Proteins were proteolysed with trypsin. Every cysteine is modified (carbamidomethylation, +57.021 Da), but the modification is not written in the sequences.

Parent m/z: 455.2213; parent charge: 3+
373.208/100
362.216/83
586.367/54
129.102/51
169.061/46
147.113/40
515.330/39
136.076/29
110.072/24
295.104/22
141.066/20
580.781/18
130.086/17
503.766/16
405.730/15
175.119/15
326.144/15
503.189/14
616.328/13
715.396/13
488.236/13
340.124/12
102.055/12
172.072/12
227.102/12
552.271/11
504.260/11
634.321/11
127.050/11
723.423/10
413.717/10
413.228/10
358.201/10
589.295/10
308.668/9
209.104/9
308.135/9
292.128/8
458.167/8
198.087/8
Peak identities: 147.113 = y1 +K | 373.208 = y3 +PE | 488.236 = y4 +D | 616.328 = y5 +K | 308.668 = y5²⁺ | 715.396 = y6 +V | 358.201 = y6²⁺ | 503.766 = y8²⁺ +YQ | 589.295 = y10²⁺ +GN | 129.102 = y1-H2O | 130.086 = y1-NH3 | 413.228 = y7-H2O²⁺ | 413.717 = y7-NH3²⁺ | 552.271 = y9-NH3²⁺ | 580.781 = y10-NH3²⁺ | 169.061 = b2-H2O | 340.124 = b4-H2O | 503.189 = b5-H2O | 102.055 = a1 | 172.072 = internal-GN | 227.102 = internal-PE | 292.128 = internal-YQ | 136.076 = Imm-Y
Best candidate: EGGNYQVKDPEK
Confidence in the match: 99%
Modified residues: none
Formula: C58H90N16O22
Error: +0.4 ppm
Matched intensity: 57%
Bonds covered: 7 of 11